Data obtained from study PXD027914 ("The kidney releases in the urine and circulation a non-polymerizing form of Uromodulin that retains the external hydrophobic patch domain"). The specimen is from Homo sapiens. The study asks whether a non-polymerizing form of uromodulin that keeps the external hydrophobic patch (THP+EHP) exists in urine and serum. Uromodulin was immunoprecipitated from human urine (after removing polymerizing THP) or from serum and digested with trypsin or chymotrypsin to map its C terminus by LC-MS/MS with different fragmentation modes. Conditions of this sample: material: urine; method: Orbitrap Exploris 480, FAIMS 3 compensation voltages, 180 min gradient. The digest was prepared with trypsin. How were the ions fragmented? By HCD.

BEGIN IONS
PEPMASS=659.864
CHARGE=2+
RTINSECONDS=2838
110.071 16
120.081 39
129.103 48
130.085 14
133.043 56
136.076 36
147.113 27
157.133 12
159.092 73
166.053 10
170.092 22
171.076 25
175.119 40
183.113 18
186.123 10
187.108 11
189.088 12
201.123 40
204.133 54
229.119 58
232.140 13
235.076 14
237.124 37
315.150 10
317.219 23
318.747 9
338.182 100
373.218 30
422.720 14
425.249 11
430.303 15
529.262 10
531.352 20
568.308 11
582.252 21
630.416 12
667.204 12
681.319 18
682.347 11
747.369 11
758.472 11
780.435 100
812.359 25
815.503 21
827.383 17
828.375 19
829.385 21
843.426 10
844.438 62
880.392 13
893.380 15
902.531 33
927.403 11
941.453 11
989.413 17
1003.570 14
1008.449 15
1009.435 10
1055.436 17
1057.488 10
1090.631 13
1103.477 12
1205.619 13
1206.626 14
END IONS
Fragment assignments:
b2 229.119
y2 204.133
y1-H2O 129.103
a2 201.123
y9 902.531
y1 147.113
y3 317.219
y8 815.503
y5 531.352
y4 430.303
y10 1003.570
y1-NH3 130.085
y12 M+1 1206.626
y12 1205.619
y11 1090.631
y6 630.416
y7 758.472
y2-NH3 187.108
y2-H2O 186.123
Match: IDSTSGQVTLIGK, probability 0.99
Elemental formula: C56H99N15O21; Monoisotopic mass: 1317.7140 Da; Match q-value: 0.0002; From protein: Protocadherin Fat 4 (FAT4, Q6V0I7); Taxon: Homo sapiens; Neutral mass: 1317.713 Da; Cleavage: one end was not made by the enzyme